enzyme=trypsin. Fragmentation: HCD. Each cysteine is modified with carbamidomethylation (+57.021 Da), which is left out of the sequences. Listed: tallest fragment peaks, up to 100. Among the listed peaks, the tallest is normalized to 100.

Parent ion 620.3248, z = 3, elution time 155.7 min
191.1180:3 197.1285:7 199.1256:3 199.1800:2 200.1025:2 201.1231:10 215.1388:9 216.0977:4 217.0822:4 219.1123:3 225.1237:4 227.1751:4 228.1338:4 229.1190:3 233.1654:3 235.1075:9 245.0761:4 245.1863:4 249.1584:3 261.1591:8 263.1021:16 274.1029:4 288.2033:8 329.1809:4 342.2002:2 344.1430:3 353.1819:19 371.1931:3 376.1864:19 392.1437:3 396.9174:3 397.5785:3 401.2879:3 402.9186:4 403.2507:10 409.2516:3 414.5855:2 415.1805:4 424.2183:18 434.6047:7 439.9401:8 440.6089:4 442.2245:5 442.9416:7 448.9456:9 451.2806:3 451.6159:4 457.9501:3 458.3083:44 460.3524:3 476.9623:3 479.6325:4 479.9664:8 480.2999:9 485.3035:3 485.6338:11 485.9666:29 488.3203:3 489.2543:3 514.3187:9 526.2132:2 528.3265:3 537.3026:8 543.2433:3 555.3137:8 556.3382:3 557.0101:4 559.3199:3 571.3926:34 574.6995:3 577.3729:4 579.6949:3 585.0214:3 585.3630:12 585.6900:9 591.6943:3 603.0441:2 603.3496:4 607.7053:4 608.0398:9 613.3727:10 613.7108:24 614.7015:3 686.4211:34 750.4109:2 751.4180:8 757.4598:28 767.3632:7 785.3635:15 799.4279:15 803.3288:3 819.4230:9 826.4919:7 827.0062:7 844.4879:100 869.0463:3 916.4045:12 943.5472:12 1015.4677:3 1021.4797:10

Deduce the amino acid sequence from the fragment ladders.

For the precursor at m/z 620.3248 in charge state 3+, the neutral mass is 1857.953 Da.

For the y series, read from the C-terminus and start from water plus a proton (19.018):
y2 288.2033: +269.1855 = possibly L/I + R
y3 401.2879: +113.0846 = L/I
y4 458.3083: +57.0204 = G
y5 571.3926: +113.0843 = L/I
y6 686.4211: +115.0285 = D
y7 757.4598: +71.0387 = A
y8 844.4879: +87.0281 = S
y9 943.5472: +99.0593 = V
MH+ - last y ion: 915.41 = an unread stretch

b-ion series, N-terminus onward, starting at 1.007 (a proton):
b? 371.1931: +370.1858 = an unread stretch
b? 442.2245: +71.0314 = A
b? 555.3137: +113.0892 = L/I
b? 785.3635: +230.0498 = tentatively D + D
b? 916.4045: +131.0410 = M
b? 1015.4677: +99.0632 = V

Combined: [370.1858 Da]AL[230.0498 Da]MVSADLGL[269.1855 Da]. These steps give only the mass of each gap. Leu and Ile weigh the same, so both are written L.

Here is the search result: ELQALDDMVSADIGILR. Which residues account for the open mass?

370.1858: ELQ, 370.185 by calculation
230.0498: DD, 230.054 by calculation
269.1855: LR, 269.185 by calculation
Its calculated mass is 1857.951 Da, and the precursor gives 1857.953.

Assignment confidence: 99%
Annotated peaks: 199.18 internal-IL-CO; 200.10 internal-QA; 201.12 internal-LD-CO; 215.14 a2; 225.12 b2-H2O; 227.18 internal-IL; 229.12 internal-LD; 274.10 internal-SAD; 288.20 y2; 344.14 internal-LDD; 353.18 b3-H2O; 371.19 b3; 401.29 y3; 415.18 internal-ALDD; 424.22 b4-H2O; 442.22 b4; 458.31 y4; 537.30 b5-H2O; 555.31 b5; 571.39 y5; 686.42 y6; 757.46 y7; 767.36 b7-H2O; 785.36 b7; 844.49 y8; 916.40 b8; 943.55 y9; 1015.47 b9